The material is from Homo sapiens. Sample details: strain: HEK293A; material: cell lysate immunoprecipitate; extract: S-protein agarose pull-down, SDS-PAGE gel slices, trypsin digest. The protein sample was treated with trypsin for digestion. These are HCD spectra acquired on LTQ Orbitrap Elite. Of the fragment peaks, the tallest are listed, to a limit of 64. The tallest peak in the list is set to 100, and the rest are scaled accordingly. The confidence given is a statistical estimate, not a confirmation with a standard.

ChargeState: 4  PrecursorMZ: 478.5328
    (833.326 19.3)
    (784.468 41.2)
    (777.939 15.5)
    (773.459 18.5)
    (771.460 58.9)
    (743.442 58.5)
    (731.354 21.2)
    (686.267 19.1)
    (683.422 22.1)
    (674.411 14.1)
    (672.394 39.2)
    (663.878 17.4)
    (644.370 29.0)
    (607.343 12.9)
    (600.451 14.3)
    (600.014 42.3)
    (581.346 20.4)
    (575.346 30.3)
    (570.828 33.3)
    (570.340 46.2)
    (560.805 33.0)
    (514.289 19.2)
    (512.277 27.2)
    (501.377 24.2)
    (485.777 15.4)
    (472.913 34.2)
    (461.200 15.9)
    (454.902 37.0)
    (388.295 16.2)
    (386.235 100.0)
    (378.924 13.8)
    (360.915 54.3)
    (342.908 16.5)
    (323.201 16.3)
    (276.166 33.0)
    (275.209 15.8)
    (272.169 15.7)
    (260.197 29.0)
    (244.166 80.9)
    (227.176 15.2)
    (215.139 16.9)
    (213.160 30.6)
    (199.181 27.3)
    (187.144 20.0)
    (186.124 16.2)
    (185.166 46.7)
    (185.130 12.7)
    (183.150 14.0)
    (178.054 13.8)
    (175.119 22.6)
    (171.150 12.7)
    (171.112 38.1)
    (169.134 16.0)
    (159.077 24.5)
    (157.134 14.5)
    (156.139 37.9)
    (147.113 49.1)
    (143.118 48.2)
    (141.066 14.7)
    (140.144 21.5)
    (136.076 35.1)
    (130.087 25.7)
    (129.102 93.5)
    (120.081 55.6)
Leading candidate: [+57.0215]-IGPKKPLPDHVSIVEPK
Confidence: very low, 30%
Other contenders: IGPKK[+57.0215]PLPDHVSIVEPK (very low, 20%); IGPK[+57.0215]KPLPDHVSIVEPK (very low, 20%); another sequence or form (very low, 30%)
These differ only in where the modification sits.
Precursor neutral mass: 1910.102 Da
Fragment ions (top candidate): {"y1 +K": 147.11, "y2 +P": 244.17, "y6": 672.39, "y7 +V": 771.46, "y7(2+)": 386.24, "y9(2+) +DH": 512.28, "y10(2+) +P": 560.81, "b1 +[+57.0215]-I": 171.11, "b10(2+)": 570.83, "b12(2+) +VS": 663.88, "y1-H2O": 129.10, "y1-NH3": 130.09, "a1": 143.12}